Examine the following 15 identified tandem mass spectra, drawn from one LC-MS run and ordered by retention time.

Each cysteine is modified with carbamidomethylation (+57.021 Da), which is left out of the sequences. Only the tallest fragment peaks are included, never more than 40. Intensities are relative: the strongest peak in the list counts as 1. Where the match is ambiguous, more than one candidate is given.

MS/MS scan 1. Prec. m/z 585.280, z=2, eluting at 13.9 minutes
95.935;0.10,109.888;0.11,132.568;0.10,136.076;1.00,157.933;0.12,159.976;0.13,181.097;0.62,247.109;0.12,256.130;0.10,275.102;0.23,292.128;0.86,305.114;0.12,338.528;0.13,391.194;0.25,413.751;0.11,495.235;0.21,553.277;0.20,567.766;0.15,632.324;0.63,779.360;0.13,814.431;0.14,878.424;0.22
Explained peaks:
y(5)	632.324
y(6)	779.360
y(7)	878.424
b(2)	292.128
b(3)	391.194
y(7)-CH4SO	814.431
y(8)-NH3^2+	495.235
b(2)-NH3	275.102
p-CH4SO^2+	553.277
VM[Oxidation] internal	247.109
imm(Y)	136.076
Likeliest peptide: YQVM[Oxidation]PHNHK - good

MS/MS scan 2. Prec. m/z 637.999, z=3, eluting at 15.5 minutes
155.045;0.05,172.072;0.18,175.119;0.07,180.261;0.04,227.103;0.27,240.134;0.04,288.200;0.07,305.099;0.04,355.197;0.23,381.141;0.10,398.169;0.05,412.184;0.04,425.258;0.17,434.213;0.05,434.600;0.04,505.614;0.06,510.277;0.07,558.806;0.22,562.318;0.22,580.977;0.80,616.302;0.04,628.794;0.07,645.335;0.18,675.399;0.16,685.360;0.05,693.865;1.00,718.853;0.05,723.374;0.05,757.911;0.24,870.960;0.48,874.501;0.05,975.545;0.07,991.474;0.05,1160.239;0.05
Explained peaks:
y(1)	175.119
y(2)	288.200
y(3)	425.258
y(4)	562.318
y(5)	675.399
y(7)	874.501
y(8)	975.545
y(11)^2+	645.335
y(12)^2+	693.865
y(13)^2+	757.911
y(15)^2+	870.960
y(15)^3+	580.977
b(2)	172.072
b(4)	398.169
y(12)-NH3^2+	685.360
b(2)-NH3	155.045
b(4)-NH3	381.141
PE internal	227.103
PEK internal	355.197
PGQE internal	412.184
Likeliest peptide: GNPEKPGQETAQIHHIR - firm

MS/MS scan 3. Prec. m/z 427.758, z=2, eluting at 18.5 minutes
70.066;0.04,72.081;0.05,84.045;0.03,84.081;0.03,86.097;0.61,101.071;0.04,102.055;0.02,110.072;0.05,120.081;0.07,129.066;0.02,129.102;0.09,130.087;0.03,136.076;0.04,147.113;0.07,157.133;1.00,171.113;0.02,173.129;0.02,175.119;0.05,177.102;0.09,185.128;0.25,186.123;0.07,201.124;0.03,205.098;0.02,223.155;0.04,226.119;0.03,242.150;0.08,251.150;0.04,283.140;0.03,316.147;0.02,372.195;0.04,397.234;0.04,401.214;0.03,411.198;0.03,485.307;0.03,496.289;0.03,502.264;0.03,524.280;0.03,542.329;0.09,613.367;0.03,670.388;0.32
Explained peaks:
y(1)	147.113
y(4)	485.307
y(5)	542.329
y(6)	613.367
y(7)	670.388
b(2)	185.128
b(3)	242.150
y(1)-H2O	129.102
y(1)-NH3	130.087
a(2)	157.133
GA internal	129.066
IG internal	171.113
PQ internal	226.119
GPQ internal	283.140
imm(P)	70.066
imm(Q-NH3)	84.045
imm(K-NH3)	84.081
imm(L/I)	86.097
imm(Q)	101.071
Likeliest peptide: AIGAGPQIK - firm

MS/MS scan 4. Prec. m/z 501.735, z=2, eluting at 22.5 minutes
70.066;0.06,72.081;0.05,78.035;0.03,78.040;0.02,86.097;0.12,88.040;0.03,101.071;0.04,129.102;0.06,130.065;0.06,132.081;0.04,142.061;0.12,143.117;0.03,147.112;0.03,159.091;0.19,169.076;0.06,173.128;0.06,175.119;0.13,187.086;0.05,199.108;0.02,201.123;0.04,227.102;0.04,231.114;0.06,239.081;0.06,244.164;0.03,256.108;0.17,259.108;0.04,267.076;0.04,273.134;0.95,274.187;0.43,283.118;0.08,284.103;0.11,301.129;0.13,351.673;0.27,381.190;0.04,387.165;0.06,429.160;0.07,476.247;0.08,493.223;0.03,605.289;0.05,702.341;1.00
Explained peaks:
y(1)	175.119
y(2)	274.187
y(4)	476.247
y(5)	605.289
y(6)	702.341
y(6)^2+	351.673
b(2)	301.129
b(2)-H2O	283.118
b(2)-NH3	284.103
a(2)	273.134
p-NH3^2+	493.223
PE-CO internal	199.108
PE internal	227.102
PESD internal	429.160
imm(P)	70.066
imm(V)	72.081
imm(D)	88.040
imm(W)	159.091
Likeliest peptide: NWPESDVR - firm

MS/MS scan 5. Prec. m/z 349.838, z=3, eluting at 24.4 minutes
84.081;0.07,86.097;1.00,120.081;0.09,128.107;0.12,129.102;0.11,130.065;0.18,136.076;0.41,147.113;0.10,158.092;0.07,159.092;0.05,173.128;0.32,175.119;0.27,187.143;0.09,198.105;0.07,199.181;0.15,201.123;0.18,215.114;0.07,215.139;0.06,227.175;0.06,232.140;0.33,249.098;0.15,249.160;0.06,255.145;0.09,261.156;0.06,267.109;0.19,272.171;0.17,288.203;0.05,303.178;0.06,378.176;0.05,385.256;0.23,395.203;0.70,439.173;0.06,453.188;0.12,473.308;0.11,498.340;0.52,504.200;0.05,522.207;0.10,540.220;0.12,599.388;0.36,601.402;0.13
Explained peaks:
y(1)	175.119
y(2)	232.140
y(3)	395.203
y(3)^2+	198.105
b(2)	267.109
b(3)	453.188
b(4)	540.220
y(1)-NH3	158.092
y(2)-NH3	215.114
y(3)-NH3	378.176
b(2)-H2O	249.098
b(4)-H2O	522.207
SI-CO internal	173.128
SI internal	201.123
imm(L/I)	86.097
imm(Y)	136.076
imm(W)	159.092
Likeliest peptide: EHWSIYGR - firm

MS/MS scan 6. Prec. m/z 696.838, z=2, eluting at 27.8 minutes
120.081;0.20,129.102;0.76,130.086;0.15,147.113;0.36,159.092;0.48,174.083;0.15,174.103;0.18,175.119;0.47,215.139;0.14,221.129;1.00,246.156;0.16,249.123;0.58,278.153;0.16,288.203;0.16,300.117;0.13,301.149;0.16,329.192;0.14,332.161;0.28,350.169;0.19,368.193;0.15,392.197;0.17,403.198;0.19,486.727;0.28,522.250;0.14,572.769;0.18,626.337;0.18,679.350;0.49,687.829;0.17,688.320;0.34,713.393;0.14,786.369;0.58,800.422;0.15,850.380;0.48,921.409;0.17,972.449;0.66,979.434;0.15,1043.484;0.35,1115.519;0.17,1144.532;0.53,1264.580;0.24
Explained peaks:
y(1)	147.113
y(2)	278.153
y(3)	392.197
y(8)	979.434
y(11)	1264.580
b(3)	301.149
b(10)	1115.519
y(1)-H2O	129.102
y(1)-NH3	130.086
p-H2O^2+	687.829
p-NH3^2+	688.320
Likeliest peptide: KGDIEESLENMK - firm
Probably co-isolated: TFTAWCNSHLR/2 at m/z 696.83, with y(1) 175.119, b(2) 249.123, y(2) 288.203, b(3) 350.169, y(5) 626.337, y(6) 786.369, y(7) 972.449, y(8) 1043.484, y(9) 1144.532

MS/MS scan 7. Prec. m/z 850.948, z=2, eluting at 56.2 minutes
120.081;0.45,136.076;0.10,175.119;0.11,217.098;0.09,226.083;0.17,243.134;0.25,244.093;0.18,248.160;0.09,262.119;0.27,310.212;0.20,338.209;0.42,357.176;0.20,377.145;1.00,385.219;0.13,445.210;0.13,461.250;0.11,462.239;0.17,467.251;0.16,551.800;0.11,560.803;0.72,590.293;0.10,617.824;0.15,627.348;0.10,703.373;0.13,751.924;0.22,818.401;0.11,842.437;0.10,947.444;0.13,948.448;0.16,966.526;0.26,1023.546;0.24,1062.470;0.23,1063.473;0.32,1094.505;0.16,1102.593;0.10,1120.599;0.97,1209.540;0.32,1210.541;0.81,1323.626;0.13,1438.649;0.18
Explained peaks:
y(2)	248.160
y(3)	385.219
y(5)	627.348
y(8)	966.526
y(9)	1023.546
y(10)	1120.599
y(10)^2+	560.803
y(11)^2+	617.824
b(3)	338.209
b(4)	467.251
y(10)-H2O	1102.593
y(10)-H2O^2+	551.800
a(3)	310.212
p-NH3^2+	842.437
IEN internal	357.176
Likeliest peptide: [Gln->pyro-Glu]-QLIENPGPLEEIHTK - firm
Probably co-isolated: FNDIFDEDLEQSAR/2 at m/z 849.88, with y(1) 175.119, b(2) 262.119, b(3) 377.145, y(4) 461.250, y(5) 590.293, y(6) 703.373, y(7) 818.401, y(8) 947.444, y(9) 1062.470, y(10) 1209.540

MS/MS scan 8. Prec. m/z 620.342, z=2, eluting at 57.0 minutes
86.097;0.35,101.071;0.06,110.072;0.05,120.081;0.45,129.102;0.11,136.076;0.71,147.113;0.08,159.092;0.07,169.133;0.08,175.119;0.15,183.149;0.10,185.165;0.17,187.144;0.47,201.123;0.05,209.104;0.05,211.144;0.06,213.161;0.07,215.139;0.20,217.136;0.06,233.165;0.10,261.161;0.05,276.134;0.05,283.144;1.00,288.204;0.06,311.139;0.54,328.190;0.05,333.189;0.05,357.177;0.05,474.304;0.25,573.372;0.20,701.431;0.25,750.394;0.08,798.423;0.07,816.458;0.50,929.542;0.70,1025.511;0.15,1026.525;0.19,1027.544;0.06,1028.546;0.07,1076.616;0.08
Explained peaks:
y(1)	175.119
y(2)	288.204
y(4)	474.304
y(5)	573.372
y(6)	701.431
y(7)	816.458
y(8)	929.542
y(9)	1076.616
b(2)	311.139
a(2)	283.144
VI-CO internal	185.165
VI internal	213.161
FL-CO internal	233.165
FL internal	261.161
LDQ internal	357.177
imm(L/I)	86.097
imm(Q)	101.071
imm(F)	120.081
imm(Y)	136.076
Likeliest peptide: YFLDQVSVIR - firm

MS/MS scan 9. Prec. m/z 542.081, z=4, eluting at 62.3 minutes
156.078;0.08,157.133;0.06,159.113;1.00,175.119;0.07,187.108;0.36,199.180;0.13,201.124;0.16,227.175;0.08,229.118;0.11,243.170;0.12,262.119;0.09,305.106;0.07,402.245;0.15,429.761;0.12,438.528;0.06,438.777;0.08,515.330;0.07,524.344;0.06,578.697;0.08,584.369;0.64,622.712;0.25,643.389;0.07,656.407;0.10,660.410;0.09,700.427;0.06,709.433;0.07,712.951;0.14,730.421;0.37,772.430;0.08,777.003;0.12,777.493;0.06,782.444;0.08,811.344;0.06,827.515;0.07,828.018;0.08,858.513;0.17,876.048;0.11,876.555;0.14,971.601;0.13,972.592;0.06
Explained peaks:
y(1)	175.119
y(4)	402.245
y(5)	515.330
y(6)	643.389
y(7)	730.421
y(8)	858.513
y(8)^2+	429.761
y(9)	971.601
y(12)^2+	656.407
y(13)^2+	712.951
y(14)^2+	777.003
y(15)^2+	827.515
y(16)^2+	876.048
y(16)^3+	584.369
y(17)^3+	622.712
y(18)^3+	660.410
b(2)	187.108
a(2)	159.113
II-CO internal	199.180
ID-CO internal	201.124
II internal	227.175
ID internal	229.118
y(15)^2+ isotope	828.018
y(16)^2+ isotope	876.555
Likeliest peptide: SVIDPTKLNIIIKSQLGVAR - firm

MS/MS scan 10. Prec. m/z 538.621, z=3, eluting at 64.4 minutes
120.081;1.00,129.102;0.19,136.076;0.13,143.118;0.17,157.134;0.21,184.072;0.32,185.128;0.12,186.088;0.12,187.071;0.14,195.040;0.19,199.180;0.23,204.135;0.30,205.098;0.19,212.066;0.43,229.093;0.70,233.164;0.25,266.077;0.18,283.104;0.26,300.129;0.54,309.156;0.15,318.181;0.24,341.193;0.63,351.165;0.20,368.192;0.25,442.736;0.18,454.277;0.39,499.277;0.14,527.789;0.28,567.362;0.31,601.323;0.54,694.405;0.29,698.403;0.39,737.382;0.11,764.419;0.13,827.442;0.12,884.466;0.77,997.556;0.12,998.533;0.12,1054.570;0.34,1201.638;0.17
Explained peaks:
y(2)	204.135
y(3)	341.193
y(4)	454.277
y(5)	567.362
y(6)	698.403
y(7)	827.442
y(8)	884.466
y(8)^2+	442.736
y(9)	997.556
y(9)^2+	499.277
y(10)	1054.570
y(10)^2+	527.789
y(11)	1201.638
y(11)^2+	601.323
b(2)	229.093
b(3)	300.129
y(1)-H2O	129.102
b(2)-NH3	212.066
b(3)-NH3	283.104
AI-CO internal	157.134
AI internal	185.128
NA internal	186.088
GE internal	187.071
FG internal	205.098
IFG internal	318.181
imm(F)	120.081
Likeliest peptide: NNAIFGLGEMILHGK - firm

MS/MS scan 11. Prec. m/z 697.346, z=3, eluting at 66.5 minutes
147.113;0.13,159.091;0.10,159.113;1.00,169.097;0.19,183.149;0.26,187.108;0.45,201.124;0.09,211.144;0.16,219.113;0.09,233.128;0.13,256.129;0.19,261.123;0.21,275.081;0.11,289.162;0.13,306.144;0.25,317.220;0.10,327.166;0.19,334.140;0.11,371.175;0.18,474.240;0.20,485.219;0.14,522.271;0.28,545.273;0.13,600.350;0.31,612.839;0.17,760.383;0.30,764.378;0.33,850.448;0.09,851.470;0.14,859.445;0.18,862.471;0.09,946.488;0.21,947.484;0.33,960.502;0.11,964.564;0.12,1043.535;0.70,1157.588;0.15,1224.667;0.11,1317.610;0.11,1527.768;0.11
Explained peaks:
y(1)	147.113
y(3)	317.220
y(3)^2+	159.113
y(5)	600.350
y(6)	760.383
y(7)	859.445
y(8)	946.488
y(9)	1043.535
y(9)^2+	522.271
y(10)	1157.588
y(11)	1317.610
y(13)	1527.768
y(13)^2+	764.378
b(2)	187.108
b(2)-H2O	169.097
b(3)-H2O	256.129
b(4)-H2O	327.166
b(5)-H2O	474.240
b(6)-H2O	545.273
PI-CO internal	183.149
PI internal	211.144
AF internal	219.113
CN internal	275.081
SAF internal	306.144
PIC internal	371.175
PICN internal	485.219
imm(W)	159.091
Likeliest peptide: SVSAFAPICNPSVCPWGIK - firm

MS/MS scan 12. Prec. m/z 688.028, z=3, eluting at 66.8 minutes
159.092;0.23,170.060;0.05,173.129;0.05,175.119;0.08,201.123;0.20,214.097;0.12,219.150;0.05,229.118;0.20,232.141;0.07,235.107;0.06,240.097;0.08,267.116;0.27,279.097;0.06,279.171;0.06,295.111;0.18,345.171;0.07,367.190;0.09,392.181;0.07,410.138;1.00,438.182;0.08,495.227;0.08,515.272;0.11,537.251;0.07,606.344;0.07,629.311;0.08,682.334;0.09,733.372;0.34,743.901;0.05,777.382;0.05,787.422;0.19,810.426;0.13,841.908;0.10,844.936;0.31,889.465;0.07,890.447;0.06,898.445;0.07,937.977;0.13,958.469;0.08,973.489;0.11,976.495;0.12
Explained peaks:
y(3)	438.182
y(4)	537.251
y(6)	733.372
y(6)^2+	367.190
y(8)	889.465
y(9)	976.495
b(9)	810.426
b(10)	973.489
b(19)^2+	958.469
Likeliest peptide: GHAGALVFGYLSGVPVVCMK - good

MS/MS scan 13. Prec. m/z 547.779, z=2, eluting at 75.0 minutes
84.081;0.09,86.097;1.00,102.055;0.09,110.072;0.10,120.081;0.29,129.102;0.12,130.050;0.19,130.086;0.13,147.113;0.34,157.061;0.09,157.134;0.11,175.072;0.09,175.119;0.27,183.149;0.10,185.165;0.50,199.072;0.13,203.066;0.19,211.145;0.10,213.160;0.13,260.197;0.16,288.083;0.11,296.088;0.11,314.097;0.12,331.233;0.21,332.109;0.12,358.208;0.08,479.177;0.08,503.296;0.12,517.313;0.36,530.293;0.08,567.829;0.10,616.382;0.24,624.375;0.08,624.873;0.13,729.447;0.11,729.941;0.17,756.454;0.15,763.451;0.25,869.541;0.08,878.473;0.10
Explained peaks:
y(1)	147.113
y(2)	260.197
y(3)	331.233
y(4)	517.313
y(5)	616.382
y(6)	763.451
y(7)	878.473
b(1)	130.050
b(3)	332.109
b(4)	479.177
y(1)-H2O	129.102
y(1)-NH3	130.086
b(2)-H2O	199.072
b(3)-H2O	314.097
a(1)	102.055
SD-CO internal	175.072
SD internal	203.066
imm(K-NH3)	84.081
imm(L/I)	86.097
imm(F)	120.081
Likeliest peptide: [Acetyl]-SSDFVWAIK - firm

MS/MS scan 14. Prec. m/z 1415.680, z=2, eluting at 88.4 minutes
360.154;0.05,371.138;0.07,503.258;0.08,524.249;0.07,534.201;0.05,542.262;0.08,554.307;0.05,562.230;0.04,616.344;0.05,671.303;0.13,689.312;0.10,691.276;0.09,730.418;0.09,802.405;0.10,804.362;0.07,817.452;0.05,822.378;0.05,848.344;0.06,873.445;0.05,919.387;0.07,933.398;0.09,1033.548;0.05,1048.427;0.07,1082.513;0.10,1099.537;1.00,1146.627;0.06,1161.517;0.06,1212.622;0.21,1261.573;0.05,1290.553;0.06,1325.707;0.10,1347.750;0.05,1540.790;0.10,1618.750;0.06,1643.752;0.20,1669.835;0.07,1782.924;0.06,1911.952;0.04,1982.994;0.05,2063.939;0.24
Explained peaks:
y(4)	503.258
y(5)	616.344
y(7)	873.445
y(9)	1099.537
y(10)	1212.622
y(11)	1325.707
y(13)	1540.790
y(14)	1669.835
y(15)	1782.924
y(16)	1911.952
y(17)	1982.994
b(7)	848.344
b(8)	919.387
b(9)	1048.427
b(10)	1161.517
b(11)	1290.553
b(14)	1618.750
y(9)-NH3	1082.513
PDF internal	360.154
PDFMA internal	562.230
PDFMAE internal	691.276
Likeliest peptide: DLEPDFMAELESQIIPEQELNQNK - good

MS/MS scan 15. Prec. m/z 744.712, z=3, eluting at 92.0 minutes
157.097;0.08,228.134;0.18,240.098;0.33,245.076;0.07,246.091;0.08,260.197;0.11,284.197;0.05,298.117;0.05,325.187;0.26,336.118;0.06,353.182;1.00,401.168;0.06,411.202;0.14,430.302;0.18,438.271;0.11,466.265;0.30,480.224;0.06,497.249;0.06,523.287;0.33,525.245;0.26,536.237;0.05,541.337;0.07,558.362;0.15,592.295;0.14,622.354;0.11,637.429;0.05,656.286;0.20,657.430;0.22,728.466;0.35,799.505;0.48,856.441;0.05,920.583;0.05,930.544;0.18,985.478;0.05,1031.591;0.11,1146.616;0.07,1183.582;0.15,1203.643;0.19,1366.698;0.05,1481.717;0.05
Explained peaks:
y(2)	260.197
y(4)	430.302
y(5)	558.362
y(6)	657.430
y(7)	728.466
y(8)	799.505
y(9)	930.544
y(10)	1031.591
y(11)	1146.616
y(12)	1203.643
y(13)	1366.698
y(14)	1481.717
b(2)	240.098
b(3)	353.182
b(4)	466.265
b(5)	523.287
b(6)	622.354
y(5)-NH3	541.337
a(3)	325.187
a(4)	438.271
GV internal	157.097
VQ internal	228.134
ED internal	245.076
LLG internal	284.197
DYG internal	336.118
GVED internal	401.168
Likeliest peptide: [Gln->pyro-Glu]-QQLLGVEDYGDTMAAVQGLLK - firm
Probably co-isolated: TPILLVTSLIPTEGFINFMK/3 at m/z 745.42, with b(6) 637.429, y(7) 856.441, y(8) 985.478, y(10) 1183.582

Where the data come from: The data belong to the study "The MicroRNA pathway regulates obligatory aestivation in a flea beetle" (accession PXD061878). The sample derives from Psylliodes chrysocephalus. The sample: material: whole body, adult females (pool of 4). Digestion was done with trypsin. Recorded with HCD fragmentation (instrument: Q Exactive).